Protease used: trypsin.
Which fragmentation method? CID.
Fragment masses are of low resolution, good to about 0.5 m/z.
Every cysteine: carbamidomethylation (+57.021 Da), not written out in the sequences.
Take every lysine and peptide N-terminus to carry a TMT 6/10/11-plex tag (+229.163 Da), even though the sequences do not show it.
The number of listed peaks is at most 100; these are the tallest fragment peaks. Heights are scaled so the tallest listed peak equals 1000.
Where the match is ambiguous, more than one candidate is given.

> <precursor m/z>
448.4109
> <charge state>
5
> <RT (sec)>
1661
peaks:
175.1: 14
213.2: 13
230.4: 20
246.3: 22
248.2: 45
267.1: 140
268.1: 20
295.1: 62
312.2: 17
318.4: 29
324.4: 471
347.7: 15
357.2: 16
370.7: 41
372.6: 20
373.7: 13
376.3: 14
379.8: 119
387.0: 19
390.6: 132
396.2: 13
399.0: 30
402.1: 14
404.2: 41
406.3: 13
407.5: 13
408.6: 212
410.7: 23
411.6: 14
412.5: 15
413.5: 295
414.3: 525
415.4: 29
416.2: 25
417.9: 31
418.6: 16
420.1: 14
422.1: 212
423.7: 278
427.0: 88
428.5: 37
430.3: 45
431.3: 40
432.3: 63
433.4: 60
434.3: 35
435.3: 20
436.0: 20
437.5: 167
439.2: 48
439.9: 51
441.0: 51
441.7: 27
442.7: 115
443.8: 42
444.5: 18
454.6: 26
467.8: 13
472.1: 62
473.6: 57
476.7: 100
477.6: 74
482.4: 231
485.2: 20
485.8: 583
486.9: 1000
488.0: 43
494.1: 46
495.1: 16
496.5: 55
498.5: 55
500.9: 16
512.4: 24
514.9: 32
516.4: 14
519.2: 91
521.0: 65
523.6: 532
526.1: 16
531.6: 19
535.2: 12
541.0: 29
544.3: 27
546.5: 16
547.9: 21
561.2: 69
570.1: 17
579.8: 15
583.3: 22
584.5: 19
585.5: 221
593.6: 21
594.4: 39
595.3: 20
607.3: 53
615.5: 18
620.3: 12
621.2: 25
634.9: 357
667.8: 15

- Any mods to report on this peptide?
  No, nothing to report.

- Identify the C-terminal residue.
  Arginine [R].

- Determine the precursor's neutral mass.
  (m/z − 1.00728) × 5 = 2237.018 Da.

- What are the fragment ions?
  y6^2+ 379.8, y7^2+ 437.5, y8^2+ 485.8, y8^3+ 324.4, b7^2+ 585.5, b8^2+ 634.9, y8-H2O^2+ 476.7

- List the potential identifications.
  FFESYHEVPDGTQCHR
Match probability: 90%

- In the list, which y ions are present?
  y6, y7 and y8.

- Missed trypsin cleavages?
  None were missed.

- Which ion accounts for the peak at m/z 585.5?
  m/z 585.5, ion b7^2+, the first 7 residues (FFESYHE), charge 2+.

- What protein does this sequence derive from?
  NADH dehydrogenase [ubiquinone] 1 alpha subcomplex subunit 11 (Ndufa11, Q9D8B4), residues 5 to 20.